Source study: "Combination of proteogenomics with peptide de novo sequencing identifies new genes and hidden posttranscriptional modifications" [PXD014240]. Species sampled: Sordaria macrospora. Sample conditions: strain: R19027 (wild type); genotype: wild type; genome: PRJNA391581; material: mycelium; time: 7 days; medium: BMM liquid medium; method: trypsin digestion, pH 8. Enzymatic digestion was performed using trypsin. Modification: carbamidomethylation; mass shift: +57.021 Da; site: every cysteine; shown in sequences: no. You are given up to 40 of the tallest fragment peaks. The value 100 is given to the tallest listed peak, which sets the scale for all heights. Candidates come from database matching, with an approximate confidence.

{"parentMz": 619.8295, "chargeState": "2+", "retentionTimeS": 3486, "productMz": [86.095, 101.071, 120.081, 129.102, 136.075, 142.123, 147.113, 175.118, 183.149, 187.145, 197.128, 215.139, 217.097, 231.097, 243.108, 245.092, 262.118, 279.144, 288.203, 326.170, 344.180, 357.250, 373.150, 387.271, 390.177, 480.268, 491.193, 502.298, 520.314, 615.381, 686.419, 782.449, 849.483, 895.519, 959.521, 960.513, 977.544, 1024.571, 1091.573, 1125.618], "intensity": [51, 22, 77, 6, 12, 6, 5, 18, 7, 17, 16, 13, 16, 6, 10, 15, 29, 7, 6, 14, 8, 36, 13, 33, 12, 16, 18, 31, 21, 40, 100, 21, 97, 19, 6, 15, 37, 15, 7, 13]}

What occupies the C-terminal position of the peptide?
R, that is, arginine.

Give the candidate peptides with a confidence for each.
FNQYALDVLR (near certain)

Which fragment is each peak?
- immonium L/I, 86.095
- immonium Q, 101.071
- immonium F, 120.081
- immonium Y, 136.075
- y1, 175.118
- NQ internal, 243.108
- b2-NH3, 245.092
- b2, 262.118
- y2, 288.203
- b3-NH3, 373.150
- y3, 387.271
- b3, 390.177
- y8-H2O++, 480.268
- y4, 502.298
- y5, 615.381
- y6, 686.419
- y7, 849.483
- y8-H2O, 959.521
- y8-NH3, 960.513
- y8, 977.544
- y9, 1091.573